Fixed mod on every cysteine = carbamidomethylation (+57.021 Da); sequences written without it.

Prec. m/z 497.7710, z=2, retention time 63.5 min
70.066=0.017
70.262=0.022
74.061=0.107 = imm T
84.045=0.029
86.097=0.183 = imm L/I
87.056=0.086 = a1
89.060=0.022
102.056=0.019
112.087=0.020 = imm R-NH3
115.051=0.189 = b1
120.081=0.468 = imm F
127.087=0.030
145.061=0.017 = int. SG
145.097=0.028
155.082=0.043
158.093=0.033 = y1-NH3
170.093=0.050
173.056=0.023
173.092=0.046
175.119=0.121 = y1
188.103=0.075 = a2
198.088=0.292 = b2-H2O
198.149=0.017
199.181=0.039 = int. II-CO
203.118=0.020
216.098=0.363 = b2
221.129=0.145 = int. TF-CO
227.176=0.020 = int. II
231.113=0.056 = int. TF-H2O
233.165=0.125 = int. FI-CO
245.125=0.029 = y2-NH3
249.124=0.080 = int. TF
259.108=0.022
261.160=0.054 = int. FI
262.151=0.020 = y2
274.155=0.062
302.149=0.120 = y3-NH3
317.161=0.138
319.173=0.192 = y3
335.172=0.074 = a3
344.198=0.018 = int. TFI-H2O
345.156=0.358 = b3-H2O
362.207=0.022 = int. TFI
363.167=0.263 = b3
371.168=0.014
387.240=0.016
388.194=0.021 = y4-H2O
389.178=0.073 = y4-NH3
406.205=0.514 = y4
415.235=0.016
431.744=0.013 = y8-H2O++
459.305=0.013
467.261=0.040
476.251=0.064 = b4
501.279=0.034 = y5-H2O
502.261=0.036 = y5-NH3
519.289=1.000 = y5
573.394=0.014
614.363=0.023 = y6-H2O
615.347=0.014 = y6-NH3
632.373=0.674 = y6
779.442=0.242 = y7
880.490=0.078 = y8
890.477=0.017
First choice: [Carbamyl]-ATFIISGSR
Confidence: probable, 90%
Modified residues: carbamylation on the N-terminus | Monoisotopic mass: 993.5243 Da | Matched intensity: 90% | Source protein: Uncharacterized protein (NITINOP_0637, A0A0S4KME0) | Protein's organism: Candidatus Nitrospira | Measured neutral mass: 993.527 Da

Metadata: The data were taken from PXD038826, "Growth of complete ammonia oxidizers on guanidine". In terms of species, the sample is from Candidatus Nitrospira inopinata. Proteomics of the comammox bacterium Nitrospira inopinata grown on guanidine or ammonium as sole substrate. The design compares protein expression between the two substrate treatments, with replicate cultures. enzyme=trypsin. Acquisition: HCD on Q Exactive HF.